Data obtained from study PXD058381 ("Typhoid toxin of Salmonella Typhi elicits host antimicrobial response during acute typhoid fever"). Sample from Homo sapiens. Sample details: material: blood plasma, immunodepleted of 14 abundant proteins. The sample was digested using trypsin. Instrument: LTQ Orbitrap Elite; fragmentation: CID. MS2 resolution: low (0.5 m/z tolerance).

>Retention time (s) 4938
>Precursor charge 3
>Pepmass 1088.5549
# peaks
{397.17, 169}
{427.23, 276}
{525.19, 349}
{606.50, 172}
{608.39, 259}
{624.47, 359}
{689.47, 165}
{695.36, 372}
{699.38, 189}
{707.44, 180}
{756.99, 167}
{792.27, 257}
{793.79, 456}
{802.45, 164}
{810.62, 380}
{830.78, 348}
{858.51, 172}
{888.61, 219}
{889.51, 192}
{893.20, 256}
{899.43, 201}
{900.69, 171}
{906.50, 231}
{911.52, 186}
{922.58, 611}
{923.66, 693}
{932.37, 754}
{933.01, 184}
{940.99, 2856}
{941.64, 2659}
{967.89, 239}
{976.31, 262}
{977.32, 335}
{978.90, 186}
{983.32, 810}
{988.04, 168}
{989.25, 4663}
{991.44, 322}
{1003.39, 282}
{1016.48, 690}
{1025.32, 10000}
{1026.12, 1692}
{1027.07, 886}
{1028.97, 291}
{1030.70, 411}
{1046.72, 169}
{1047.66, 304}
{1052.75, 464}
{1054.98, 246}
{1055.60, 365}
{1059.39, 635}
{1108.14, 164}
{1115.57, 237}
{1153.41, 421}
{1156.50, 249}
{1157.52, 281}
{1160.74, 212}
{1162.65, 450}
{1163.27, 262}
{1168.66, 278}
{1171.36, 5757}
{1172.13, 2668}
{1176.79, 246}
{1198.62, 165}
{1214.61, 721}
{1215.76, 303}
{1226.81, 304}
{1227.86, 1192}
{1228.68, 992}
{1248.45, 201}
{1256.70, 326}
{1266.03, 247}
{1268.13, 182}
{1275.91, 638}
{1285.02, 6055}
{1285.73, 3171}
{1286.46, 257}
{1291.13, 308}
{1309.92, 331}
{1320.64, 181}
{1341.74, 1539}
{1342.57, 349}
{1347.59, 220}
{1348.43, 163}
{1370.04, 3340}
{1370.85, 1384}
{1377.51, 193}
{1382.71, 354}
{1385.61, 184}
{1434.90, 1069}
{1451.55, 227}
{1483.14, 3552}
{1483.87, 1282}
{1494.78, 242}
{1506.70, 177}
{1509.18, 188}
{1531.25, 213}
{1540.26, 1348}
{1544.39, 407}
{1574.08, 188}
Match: SPNPEGIN[+0.9840]IYEPAPPTGPTQRPLETLGNFR, 0.70 / SPNPEGINIYEPAPPTGPTQ[+0.9840]RPLETLGNFR, 0.10 / SPNPEGINIYEPAPPTGPTQRPLETLGN[+0.9840]FR, 0.05
Source protein: F-box only protein 50 (NCCRP1, Q6ZVX7)
Position in protein: 108-137
Protein's organism: Homo sapiens
Peak annotations (top candidate): {"1025.32": "y19++", "1285.02": "y23++", "1171.36": "y21++", "989.25": "y27+++", "1483.14": "y27++", "1370.04": "y25++", "940.99": "y17++", "1341.74": "y24++", "1540.26": "y28++", "1227.86": "y22++", "1434.90": "y26++", "983.32": "y27-H2O+++", "1214.61": "b23++", "695.36": "b7", "525.19": "b5", "792.27": "b8-H2O", "906.50": "b9-NH3"}